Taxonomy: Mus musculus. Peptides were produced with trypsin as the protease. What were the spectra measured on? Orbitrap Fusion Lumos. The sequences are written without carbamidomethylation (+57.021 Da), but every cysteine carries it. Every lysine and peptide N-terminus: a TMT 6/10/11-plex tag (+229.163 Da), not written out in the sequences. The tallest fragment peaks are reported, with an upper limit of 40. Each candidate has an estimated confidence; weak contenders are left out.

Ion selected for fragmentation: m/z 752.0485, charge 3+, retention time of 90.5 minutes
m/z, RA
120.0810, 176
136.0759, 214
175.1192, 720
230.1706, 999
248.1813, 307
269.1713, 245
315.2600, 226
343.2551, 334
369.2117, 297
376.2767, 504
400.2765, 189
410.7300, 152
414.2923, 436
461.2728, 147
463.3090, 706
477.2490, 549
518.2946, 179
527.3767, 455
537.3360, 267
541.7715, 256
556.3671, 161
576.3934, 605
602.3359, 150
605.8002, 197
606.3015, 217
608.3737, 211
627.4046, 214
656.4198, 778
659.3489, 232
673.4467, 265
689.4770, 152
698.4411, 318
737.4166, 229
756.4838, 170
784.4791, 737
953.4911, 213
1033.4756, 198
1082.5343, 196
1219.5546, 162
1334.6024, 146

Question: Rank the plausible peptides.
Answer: LALEQHNWNMEAAVQDR
Match confidence: near certain
Not ruled out: -

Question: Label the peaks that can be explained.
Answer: 175.1192 y1+ +R; 659.3489 y6+; 1033.4756 y9+ +NME; 1219.5546 y10+ +W; 343.2551 b1+ +L; 414.2923 b2+ +A; 527.3767 b3+ +L; 656.4198 b4+ +E; 784.4791 b5+ +Q; 461.2728 b6++ +H; 518.2946 b7++ +N; 315.2600 a1+; 756.4838 a5+; 230.1706 cleaved tag

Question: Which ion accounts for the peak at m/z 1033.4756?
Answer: The annotation at m/z 1033.4756 is y9+, which stands for the last 9 residues (NMEAAVQDR), charge 1+.

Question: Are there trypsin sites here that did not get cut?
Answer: No site was missed.

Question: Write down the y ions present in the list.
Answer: y1, y6, y9 and y10.

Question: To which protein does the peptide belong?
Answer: FAS-associated factor 2 (Faf2, Q3TDN2), residues 34 to 50.